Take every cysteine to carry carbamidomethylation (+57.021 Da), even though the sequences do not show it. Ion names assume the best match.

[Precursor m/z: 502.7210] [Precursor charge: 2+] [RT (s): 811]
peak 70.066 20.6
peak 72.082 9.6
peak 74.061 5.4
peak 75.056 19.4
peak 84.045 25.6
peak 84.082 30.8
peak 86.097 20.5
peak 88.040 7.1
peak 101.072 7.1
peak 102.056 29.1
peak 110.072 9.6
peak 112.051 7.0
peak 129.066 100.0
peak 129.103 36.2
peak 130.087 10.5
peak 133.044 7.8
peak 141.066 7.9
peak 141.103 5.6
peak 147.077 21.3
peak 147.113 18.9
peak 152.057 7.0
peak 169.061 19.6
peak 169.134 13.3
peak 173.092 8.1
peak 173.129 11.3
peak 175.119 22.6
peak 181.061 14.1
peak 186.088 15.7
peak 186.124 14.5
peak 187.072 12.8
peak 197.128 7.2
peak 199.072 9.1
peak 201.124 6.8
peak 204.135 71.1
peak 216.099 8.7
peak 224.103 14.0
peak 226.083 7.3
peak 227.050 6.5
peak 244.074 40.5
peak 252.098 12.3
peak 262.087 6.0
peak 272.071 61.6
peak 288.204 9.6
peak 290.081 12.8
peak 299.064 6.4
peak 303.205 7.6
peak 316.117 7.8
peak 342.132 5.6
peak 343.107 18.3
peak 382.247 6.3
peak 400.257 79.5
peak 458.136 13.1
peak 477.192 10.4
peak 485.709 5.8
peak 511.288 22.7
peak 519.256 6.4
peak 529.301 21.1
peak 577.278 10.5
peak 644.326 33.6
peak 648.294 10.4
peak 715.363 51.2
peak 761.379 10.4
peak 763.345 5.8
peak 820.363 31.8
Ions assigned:
  147.113 y1+
  204.135 y2+
  303.205 y3+
  400.257 y4+
  529.301 y5+
  644.326 y6+
  715.363 y7+
  290.081 b2+
  129.103 y1-H2O+
  130.087 y1-NH3+
  186.124 y2-H2O+
  382.247 y4-H2O+
  511.288 y5-H2O+
  272.071 b2-H2O+
  343.107 b3-H2O+
  458.136 b4-H2O+
  102.056 a1+
  262.087 a2+
  169.134 int. PV-CO
  187.072 int. AD
  197.128 int. PV
  316.117 int. ADE
  342.132 int. DEP
  70.066 P immonium
  72.082 V immonium
  84.045 E-H2O immonium
  84.082 K-NH3 immonium
  88.040 D immonium
  133.044 C(cam) immonium
Interpretation: ECADEPVGK
Certainty: secure, 99%
Elemental formula: C40H65N11O17S | Monoisotopic mass: 1003.4281 Da | Protein match: Golgi apparatus protein 1 (GLG1, Q92896) | Protein positions: 189-197 | Species: Homo sapiens | Precursor neutral mass: 1003.427 Da

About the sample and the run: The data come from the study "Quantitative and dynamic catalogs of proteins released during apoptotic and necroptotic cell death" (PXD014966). The material is from Homo sapiens. Experimental condition: treatment: vehicle (DMSO); time: 7 h; method: label-free. Digestion enzyme: trypsin. Tandem mass spectra were obtained by HCD.